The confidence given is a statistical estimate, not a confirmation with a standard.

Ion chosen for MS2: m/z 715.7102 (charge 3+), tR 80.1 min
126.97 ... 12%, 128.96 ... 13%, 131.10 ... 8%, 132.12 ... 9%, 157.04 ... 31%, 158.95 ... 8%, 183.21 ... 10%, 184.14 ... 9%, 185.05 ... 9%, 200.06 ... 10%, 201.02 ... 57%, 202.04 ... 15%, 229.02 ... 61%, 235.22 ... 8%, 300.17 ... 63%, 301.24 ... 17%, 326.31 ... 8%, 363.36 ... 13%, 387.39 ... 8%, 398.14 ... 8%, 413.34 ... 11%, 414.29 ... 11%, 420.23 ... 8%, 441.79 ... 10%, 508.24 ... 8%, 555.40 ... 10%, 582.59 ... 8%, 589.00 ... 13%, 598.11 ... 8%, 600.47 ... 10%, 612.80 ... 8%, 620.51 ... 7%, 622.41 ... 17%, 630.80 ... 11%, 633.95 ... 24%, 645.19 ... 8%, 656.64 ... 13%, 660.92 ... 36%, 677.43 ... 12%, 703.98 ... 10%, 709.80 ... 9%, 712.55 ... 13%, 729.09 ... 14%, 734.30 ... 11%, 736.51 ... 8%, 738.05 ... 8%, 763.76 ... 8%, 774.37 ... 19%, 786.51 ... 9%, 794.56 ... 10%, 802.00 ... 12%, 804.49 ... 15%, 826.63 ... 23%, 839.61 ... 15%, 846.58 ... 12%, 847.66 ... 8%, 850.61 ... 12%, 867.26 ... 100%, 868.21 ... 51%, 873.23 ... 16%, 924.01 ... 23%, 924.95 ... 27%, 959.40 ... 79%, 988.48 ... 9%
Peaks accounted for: 774.37 -> y14^2, 867.26 -> y16^2, 959.40 -> y18^2, 229.02 -> b2, 300.17 -> b3, 413.34 -> b4, 826.63 -> b9, 736.51 -> y13-18^2, 201.02 -> a2, 709.80 -> precursor-18^3
Possible peptides: {"DIAIGEGGLHAYFVHSFALK": "likely"}

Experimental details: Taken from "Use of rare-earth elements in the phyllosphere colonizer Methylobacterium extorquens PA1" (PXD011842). The sample was sourced from Methylorubrum extorquens PA1. The sample: strain: PA1; material: bacterial cells. Protease for the digest: trypsin. Measured on Orbitrap Fusion (HCD). Fragment m/z values are accurate only to about 0.5.